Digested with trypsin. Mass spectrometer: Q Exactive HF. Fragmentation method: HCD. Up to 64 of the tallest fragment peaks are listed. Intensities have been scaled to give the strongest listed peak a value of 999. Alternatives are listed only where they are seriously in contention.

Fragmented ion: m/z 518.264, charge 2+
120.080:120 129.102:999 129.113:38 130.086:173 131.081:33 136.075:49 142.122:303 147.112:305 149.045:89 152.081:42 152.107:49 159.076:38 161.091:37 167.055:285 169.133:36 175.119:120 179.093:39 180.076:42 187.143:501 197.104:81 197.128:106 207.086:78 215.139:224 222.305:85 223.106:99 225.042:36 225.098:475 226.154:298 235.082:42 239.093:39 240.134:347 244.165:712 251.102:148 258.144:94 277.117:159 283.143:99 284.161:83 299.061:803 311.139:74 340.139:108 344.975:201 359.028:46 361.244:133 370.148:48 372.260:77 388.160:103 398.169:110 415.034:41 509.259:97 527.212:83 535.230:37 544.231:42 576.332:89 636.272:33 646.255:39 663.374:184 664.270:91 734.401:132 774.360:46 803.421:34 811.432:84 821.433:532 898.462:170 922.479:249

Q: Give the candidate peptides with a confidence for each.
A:
  HSYFEKPK: 99%

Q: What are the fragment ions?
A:
m/z 120.080: immonium F
m/z 129.102: y1-H2O
m/z 130.086: y1-NH3
m/z 136.075: immonium Y
m/z 147.112: y1
m/z 197.104: a2
m/z 207.086: b2-H2O
m/z 225.098: b2
m/z 226.154: y2-H2O
m/z 244.165: y2
m/z 370.148: b3-H2O
m/z 372.260: y3
m/z 388.160: b3
m/z 398.169: int(SYF)
m/z 509.259: p-H2O++
m/z 527.212: int(SYFE)
m/z 535.230: b4
m/z 636.272: a5
m/z 646.255: b5-H2O
m/z 664.270: b5
m/z 774.360: b6-H2O
m/z 811.432: y6
m/z 898.462: y7
Looks chimeric with: ITSASSQTLK [z=2] - b2 215.139, y3 361.244, y5 576.332, y7 734.401, y8 821.433, y9 922.479